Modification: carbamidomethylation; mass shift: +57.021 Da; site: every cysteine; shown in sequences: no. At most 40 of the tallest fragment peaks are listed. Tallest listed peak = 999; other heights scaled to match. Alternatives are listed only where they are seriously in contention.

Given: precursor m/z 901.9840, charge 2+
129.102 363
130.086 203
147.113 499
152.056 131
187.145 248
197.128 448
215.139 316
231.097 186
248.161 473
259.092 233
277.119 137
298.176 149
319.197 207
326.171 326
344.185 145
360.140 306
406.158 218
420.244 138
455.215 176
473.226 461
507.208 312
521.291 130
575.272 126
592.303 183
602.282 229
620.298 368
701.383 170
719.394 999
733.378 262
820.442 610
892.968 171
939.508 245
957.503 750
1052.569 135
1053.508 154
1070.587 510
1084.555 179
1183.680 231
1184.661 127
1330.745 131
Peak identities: 129.10 = y1-H2O | 130.09 = y1-NH3 | 147.11 = y1 | 187.15 = a2 | 197.13 = b2-H2O | 215.14 = b2 | 231.10 = int. TE | 248.16 = y2 | 259.09 = int. EE | 277.12 = int. EF | 319.20 = y3 | 326.17 = b3-H2O | 344.19 = b3 | 360.14 = int. TEE | 420.24 = y4 | 455.22 = b4-H2O | 473.23 = b4 | 507.21 = int. TEEF | 521.29 = y5 | 592.30 = a5 | 602.28 = b5-H2O | 620.30 = b5 | 701.38 = y7-H2O | 719.39 = y7 | 733.38 = b6 | 820.44 = y8 | 892.97 = prec-H2O++ | 939.51 = y9-H2O | 957.50 = y9 | 1052.57 = y10-H2O | 1070.59 = y10 | 1084.56 = b9 | 1183.68 = y11 | 1330.75 = y12
Sequence: LTEEFIIHTPTTTATK
How sure: 99%
Precursor error: +4.0 ppm
Intensity explained: 92%
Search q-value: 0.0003
From protein: Probable acyl-coenzyme A oxidase acox-1.5 (acox-1.5, P34355)
Organism: Caenorhabditis elegans
Neutral mass: 1801.953 Da

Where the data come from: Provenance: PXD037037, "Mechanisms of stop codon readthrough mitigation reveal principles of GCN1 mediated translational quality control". The study covers Caenorhabditis elegans and Homo sapiens. Digestion was done with trypsin. Instrument and fragmentation method: Q Exactive HF, HCD.